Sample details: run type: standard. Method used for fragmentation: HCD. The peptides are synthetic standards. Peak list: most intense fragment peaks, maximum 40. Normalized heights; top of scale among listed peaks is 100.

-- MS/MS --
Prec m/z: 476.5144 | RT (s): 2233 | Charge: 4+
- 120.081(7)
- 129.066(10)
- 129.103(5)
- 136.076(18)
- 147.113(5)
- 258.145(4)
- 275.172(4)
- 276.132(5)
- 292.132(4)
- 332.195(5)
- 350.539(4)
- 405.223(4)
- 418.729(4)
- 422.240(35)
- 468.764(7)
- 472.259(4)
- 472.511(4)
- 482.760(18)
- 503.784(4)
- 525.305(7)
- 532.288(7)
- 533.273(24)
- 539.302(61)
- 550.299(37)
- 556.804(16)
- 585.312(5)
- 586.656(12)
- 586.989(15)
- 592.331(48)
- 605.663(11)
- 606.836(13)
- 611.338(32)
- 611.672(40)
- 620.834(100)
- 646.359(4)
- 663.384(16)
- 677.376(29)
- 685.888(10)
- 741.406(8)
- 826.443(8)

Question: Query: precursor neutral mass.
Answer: First m/z − 1.00728, then × 4: 1902.028 Da.

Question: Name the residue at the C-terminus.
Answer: Residue: lysine (K).

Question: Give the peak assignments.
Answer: 120.081 (imm(F)), 129.066 (b2), 129.103 (y1-H2O), 136.076 (imm(Y)), 147.113 (y1), 258.145 (y2-NH3), 275.172 (y2), 276.132 (QF internal), 332.195 (y5^2), 422.240 (y3), 472.259 (parent-NH3^4), 472.511 (parent-NH3^4+i), 482.760 (b9^2), 532.288 (y4-H2O), 533.273 (y4-NH3), 539.302 (b10^2), 550.299 (y4), 592.331 (y14^3), 611.338 (y15^3), 611.672 (y15^3+i), 620.834 (b11^2), 646.359 (y5-NH3), 663.384 (y5), 677.376 (b12^2), 741.406 (b13^2), 826.443 (y6)

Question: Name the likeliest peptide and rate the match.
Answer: AGPGFHRQLLYLQFQK
Assignment confidence: very high
Other candidates: none

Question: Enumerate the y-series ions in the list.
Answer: y1, y2, y3, y4, y5, y6, y14 and y15.

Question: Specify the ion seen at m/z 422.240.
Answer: m/z 422.240, ion y3, the last 3 residues (FQK), charge 1+.

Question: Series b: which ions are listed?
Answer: b2, b9, b10, b11, b12 and b13.

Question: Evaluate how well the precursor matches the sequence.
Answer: The deviation from the calculated m/z of 476.5139 is +1.1 ppm.